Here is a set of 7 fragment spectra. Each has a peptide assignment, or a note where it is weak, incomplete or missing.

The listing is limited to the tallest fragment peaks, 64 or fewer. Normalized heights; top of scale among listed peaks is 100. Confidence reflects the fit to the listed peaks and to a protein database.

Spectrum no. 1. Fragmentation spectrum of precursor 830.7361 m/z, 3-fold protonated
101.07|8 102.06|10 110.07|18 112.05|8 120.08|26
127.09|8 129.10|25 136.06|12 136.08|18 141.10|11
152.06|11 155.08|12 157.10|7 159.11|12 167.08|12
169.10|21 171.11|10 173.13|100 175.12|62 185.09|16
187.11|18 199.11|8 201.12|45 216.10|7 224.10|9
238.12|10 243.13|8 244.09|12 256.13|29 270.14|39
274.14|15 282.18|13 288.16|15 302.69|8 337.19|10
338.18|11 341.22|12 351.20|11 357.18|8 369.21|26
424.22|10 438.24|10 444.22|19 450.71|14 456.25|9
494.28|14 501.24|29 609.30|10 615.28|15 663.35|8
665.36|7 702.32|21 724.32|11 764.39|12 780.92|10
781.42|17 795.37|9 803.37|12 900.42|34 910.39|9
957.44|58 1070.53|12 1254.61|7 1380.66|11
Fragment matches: y1 at 175.12 | y4 at 444.22 | y5 at 501.24 | y6 at 615.28 | y7 at 702.32 | y8 at 803.37 | y9 at 900.42 | y9^2 at 450.71 | y10 at 957.44 | y11 at 1070.53 | y13 at 1254.61 | b2 at 201.12 | b3 at 288.16 | y15-H3PO4 at 1380.66 | b3-H2O at 270.14 | b4-H2O at 369.21 | b5-H2O at 456.25 | a2 at 173.13 | internal GP-CO at 127.09 | internal PA-CO at 141.10 | internal GP at 155.08 | internal SP-CO at 157.10 | internal SV-CO at 159.11 | internal SP-H2O at 167.08 | internal PA at 169.10 | internal GL at 171.11 | internal SP at 185.09 | internal SV at 187.11 | internal PT at 199.11 | internal SPA-H2O at 238.12 | internal SPA at 256.13 | internal SVS at 274.14 | internal PAL at 282.18
Call: SISVSPALSGLGS(+79.97)PSLGPTSNGPGDR
Estimated confidence: medium
Alternative assignments: SISVSPALS(+79.97)GLGSPSLGPTSNGPGDR (very low)
From protein: E3 ubiquitin-protein ligase UBR1-like winged-helix domain-containing protein (NCU02609, V5IP88)
Precursor neutral mass: 2489.186 Da

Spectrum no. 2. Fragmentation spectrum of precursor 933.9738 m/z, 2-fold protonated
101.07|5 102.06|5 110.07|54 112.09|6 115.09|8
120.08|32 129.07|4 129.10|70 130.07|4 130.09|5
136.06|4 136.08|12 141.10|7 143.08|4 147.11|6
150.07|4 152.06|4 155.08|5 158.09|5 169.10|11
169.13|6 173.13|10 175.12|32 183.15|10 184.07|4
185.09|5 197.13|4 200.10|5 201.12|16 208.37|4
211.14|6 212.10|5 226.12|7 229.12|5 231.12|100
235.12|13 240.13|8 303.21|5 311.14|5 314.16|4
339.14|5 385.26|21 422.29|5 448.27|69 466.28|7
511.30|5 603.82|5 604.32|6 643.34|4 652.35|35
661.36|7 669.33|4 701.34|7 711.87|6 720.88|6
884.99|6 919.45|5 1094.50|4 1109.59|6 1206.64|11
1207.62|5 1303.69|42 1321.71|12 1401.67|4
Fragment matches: y1 at 175.12 | y3 at 385.26 | y13 at 1401.67 | y13^2 at 701.34 | b2 at 201.12 | b4 at 466.28 | y1-NH3 at 158.09 | y5-H3PO4 at 511.30 | y11-H3PO4 at 1109.59 | y12-H3PO4 at 1206.64 | y12-H3PO4^2 at 603.82 | y13-H3PO4 at 1303.69 | y13-H3PO4^2 at 652.35 | y14-H3PO4^2 at 720.88 | b4-H2O at 448.27 | a2 at 173.13 | prec-H3PO4^2 at 884.99 | internal PL-CO at 183.15 | internal PS at 185.09 | internal PL at 211.14 | internal HP at 235.12 | immonium H at 110.07 | immonium R-NH3 at 112.09 | immonium F at 120.08 | y12-H3PO4^2 isotope at 604.32
Call: SIKHPPSAFGHVGS(+79.97)PLR
Estimated confidence: fairly high
Alternative assignments: SIKHPPS(+79.97)AFGHVGSPLR (very low)
Theoretical neutral mass: 1865.9302 Da
Explained intensity: 52%
From protein: Spindle poison sensitivity protein Scp3 (NCU05007, Q7RWD0)
Precursor neutral mass: 1865.933 Da

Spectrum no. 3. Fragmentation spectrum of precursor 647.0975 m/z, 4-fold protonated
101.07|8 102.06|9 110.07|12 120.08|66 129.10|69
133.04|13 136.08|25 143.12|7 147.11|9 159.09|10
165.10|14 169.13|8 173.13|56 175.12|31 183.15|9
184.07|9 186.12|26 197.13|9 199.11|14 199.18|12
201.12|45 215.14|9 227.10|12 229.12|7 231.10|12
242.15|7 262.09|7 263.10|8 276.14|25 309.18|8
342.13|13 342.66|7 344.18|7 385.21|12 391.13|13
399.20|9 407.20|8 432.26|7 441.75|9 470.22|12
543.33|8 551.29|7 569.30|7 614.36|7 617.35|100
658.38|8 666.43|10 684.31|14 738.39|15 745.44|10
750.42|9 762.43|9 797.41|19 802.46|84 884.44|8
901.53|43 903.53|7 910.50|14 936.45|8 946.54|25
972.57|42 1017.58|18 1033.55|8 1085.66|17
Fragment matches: y1 at 175.12 | y3 at 407.20 | y5 at 617.35 | y5^2 at 309.18 | y6 at 745.44 | y7 at 802.46 | y8 at 901.53 | y9 at 972.57 | y10 at 1085.66 | y10^2 at 543.33 | y12^2 at 658.38 | y13^2 at 738.39 | b2 at 201.12 | b7^2 at 385.21 | b8 at 884.44 | b19^2 at 1033.55 | a2 at 173.13 | internal GK at 186.12 | internal IT-H2O at 197.13 | internal PE-CO at 199.11 | internal IT at 215.14 | internal PE at 227.10 | internal DI at 229.12 | internal TE at 231.10 | internal C(+57.02)T at 262.09 | internal PED at 342.13 | internal TEL at 344.18 | internal C(+57.02)TE at 391.13 | internal PEDK at 470.22 | internal PEDKV at 569.30 | immonium E at 102.06 | immonium C(cam) at 133.04
Call: ISPEDKVDILC(+57.02)TELAVGKPITMR
Estimated confidence: high
Theoretical neutral mass: 2584.3604 Da
Explained intensity: 58%
From protein: Aconitate hydratase, mitochondrial (tca-3, Q7S4W0)
Precursor neutral mass: 2584.361 Da

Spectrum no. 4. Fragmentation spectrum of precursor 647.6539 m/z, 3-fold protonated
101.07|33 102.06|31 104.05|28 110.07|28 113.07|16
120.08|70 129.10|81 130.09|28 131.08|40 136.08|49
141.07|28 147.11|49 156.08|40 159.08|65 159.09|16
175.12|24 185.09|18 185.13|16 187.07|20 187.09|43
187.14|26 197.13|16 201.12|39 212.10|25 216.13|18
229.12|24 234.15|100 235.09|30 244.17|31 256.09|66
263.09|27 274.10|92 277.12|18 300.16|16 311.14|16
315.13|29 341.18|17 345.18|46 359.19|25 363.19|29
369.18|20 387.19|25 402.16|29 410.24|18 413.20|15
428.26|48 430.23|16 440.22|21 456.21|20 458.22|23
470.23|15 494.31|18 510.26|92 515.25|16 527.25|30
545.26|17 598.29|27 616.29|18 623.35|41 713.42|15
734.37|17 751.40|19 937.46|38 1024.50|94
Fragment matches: y1 at 147.11 | y2 at 234.15 | y3 at 363.19 | y4 at 510.26 | y5 at 623.35 | y6 at 751.40 | y8 at 937.46 | y9 at 1024.50 | b2 at 159.08 | b3 at 274.10 | b4 at 387.19 | b5 at 458.22 | b6 at 545.26 | b7 at 616.29 | y1-H2O at 129.10 | y1-NH3 at 130.09 | y2-H2O at 216.13 | y3-H2O at 345.18 | y6-NH3 at 734.37 | b2-H2O at 141.07 | b3-H2O at 256.09 | b4-H2O at 369.18 | b5-H2O at 440.22 | b6-H2O at 527.25 | b7-H2O at 598.29 | a2 at 131.08 | a4 at 359.19 | a5 at 430.23 | internal LA at 185.13 | internal GE at 187.07 | internal IS at 201.12 | internal DL at 229.12 | internal FE at 277.12 | internal DLA at 300.16 | internal GEQ at 315.13 | internal SGEQ at 402.16 | immonium Q at 101.07 | immonium E at 102.06 | immonium F at 120.08
Call: ASDLASASTISGEQIFESK
Estimated confidence: high
Theoretical neutral mass: 1939.9375 Da
Explained intensity: 71%
From protein: Uncharacterized protein (NCU09693, V5IL77)
Precursor neutral mass: 1939.940 Da

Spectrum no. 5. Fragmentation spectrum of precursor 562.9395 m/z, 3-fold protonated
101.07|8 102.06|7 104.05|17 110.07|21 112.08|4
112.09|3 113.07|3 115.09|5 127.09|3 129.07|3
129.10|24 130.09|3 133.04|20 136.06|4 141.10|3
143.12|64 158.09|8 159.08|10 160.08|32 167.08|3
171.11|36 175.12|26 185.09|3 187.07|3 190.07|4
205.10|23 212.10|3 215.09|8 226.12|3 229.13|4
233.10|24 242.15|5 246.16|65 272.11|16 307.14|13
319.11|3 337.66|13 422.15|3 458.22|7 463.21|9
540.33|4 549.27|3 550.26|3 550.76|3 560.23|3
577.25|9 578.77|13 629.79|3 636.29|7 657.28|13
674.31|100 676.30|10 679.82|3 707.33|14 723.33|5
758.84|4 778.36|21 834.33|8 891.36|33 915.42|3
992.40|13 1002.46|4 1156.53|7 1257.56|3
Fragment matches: y1 at 175.12 | y2 at 246.16 | y5 at 549.27 | y6 at 636.29 | y7 at 707.33 | y8 at 778.36 | y9 at 915.42 | y9^2 at 458.22 | y10 at 1002.46 | y11^2 at 550.26 | y12 at 1156.53 | y12^2 at 578.77 | y13 at 1257.56 | y14^2 at 679.82 | y15^2 at 723.33 | y16^2 at 758.84 | b2 at 171.11 | b3 at 242.15 | y1-NH3 at 158.09 | y2-NH3 at 229.13 | a2 at 143.12 | internal AS at 159.08 | internal PS-H2O at 167.08 | internal PS at 185.09 | internal DA at 187.07 | immonium H at 110.07 | immonium R-NH3 at 112.09 | y11^2 isotope at 550.76
Call: AVASTTGPSHAASTSDAR
Estimated confidence: high
Theoretical neutral mass: 1685.7969 Da
Explained intensity: 44%
From protein: General negative regulator of transcription subunit 1 (NCU04766, Q7S687)
Precursor neutral mass: 1685.797 Da

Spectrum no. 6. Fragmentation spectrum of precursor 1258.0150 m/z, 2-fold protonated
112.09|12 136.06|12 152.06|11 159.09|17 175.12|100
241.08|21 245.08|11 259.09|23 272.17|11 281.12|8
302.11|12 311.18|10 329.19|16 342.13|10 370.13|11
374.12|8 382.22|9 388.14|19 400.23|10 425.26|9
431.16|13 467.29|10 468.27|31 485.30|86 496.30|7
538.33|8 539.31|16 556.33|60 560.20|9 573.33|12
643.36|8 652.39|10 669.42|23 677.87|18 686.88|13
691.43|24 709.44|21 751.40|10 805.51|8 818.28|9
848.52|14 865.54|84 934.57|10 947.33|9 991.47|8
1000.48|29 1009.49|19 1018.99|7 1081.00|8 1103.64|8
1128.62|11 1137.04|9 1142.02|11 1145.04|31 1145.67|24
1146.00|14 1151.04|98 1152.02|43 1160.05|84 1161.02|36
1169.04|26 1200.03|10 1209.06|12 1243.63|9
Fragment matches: y1 at 175.12 | y4 at 485.30 | y5 at 556.33 | y6 at 669.42 | y8 at 865.54 | y11 at 1243.63 | b2 at 302.11 | b3 at 431.16 | b4 at 560.20 | b6 at 818.28 | b7 at 947.33 | y4-H2O at 467.29 | y4-NH3 at 468.27 | y5-NH3 at 539.31 | y6-NH3 at 652.39 | y8-NH3 at 848.52 | y11-H3PO4^2 at 573.33 | internal EE-H2O at 241.08 | internal DE at 245.08 | internal EE at 259.09 | internal PGR at 311.18 | internal EEE-H2O at 370.13 | internal DEE at 374.12 | internal APGR at 382.22 | internal EEE at 388.14 | immonium R-NH3 at 112.09 | immonium W at 159.09
Call: WDEEEEES(+79.97)SAPNS(+79.97)PVLAPGRR
Estimated confidence: low
Alternative assignments: WDEEEEESS(+79.97)APNS(+79.97)PVLAPGRR (low)
From protein: Eukaryotic translation initiation factor 3 subunit J (hcr-1, Q7S931)
Precursor neutral mass: 2514.015 Da

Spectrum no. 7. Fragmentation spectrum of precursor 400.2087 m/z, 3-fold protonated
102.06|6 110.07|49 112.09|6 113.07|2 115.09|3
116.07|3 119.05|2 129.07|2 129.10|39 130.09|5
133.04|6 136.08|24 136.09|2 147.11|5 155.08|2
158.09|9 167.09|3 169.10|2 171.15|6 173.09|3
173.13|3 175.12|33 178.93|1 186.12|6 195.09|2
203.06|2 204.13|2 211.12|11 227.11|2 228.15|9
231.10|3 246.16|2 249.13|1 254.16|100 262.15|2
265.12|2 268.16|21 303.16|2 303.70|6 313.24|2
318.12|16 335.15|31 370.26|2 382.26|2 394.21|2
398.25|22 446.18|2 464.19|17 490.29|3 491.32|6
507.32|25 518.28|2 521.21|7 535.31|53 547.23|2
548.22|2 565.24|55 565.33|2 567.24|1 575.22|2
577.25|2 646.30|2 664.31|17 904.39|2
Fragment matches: y1 at 175.12 | y2 at 335.15 | y3 at 464.19 | y4 at 565.24 | y5 at 664.31 | b2 at 228.15 | b4 at 398.25 | b5 at 535.31 | b5^2 at 268.16 | y1-NH3 at 158.09 | y2-NH3 at 318.12 | y3-H2O at 446.18 | y4-H2O at 547.23 | y4-NH3 at 548.22 | y5-H2O at 646.30 | b2-NH3 at 211.12 | b5-NH3 at 518.28 | a3 at 313.24 | a4 at 370.26 | a5 at 507.32 | prec-H2O^3 at 394.21 | internal GH-CO at 167.09 | internal GH at 195.09 | internal TE at 231.10 | immonium E at 102.06 | immonium H at 110.07 | immonium R-NH3 at 112.09 | immonium C(cam) at 133.04
Call: ARIGHVTEC(+57.02)R
Estimated confidence: high
Theoretical neutral mass: 1197.6037 Da
Explained intensity: 62%
From protein: Probable pyridoxal 5'-phosphate synthase subunit pdx-1 (pdx-1, Q9C1K6)
Precursor neutral mass: 1197.604 Da

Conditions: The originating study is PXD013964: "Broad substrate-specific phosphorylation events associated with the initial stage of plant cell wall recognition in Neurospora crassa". Species of origin: Neurospora crassa. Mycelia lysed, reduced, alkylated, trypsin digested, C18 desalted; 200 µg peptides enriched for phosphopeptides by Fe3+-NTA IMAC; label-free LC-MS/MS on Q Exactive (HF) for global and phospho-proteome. Protein digestion was performed with trypsin.